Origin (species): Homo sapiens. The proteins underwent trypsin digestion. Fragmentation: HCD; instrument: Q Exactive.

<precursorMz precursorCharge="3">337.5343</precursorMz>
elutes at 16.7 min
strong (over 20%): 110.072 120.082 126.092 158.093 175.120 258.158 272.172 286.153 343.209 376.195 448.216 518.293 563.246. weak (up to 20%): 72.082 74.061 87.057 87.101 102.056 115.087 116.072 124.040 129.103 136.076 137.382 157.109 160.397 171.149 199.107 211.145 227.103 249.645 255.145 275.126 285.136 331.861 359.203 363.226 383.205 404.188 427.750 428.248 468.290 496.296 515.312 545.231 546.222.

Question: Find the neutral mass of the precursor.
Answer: 1009.581 Da, where the mass equals 3 times (m/z − 1.00728).

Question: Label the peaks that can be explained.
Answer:
175.12 → y1
286.15 → b2
258.16 → y4^2
158.09 → y1-NH3
331.86 → p-NH3^3
383.21 → b3
496.30 → b4
363.23 → y6^2
249.65 → y4-NH3^2
157.11 → y1-H2O
427.75 → y7^2
515.31 → y4
102.06 → immonium E

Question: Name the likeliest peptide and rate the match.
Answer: REPLPSRR
Confidence: 99%

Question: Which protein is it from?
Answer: RNA-binding motif protein, X chromosome (RBMX, P38159), residues 196 to 203; number of other genes with the same peptide: 1.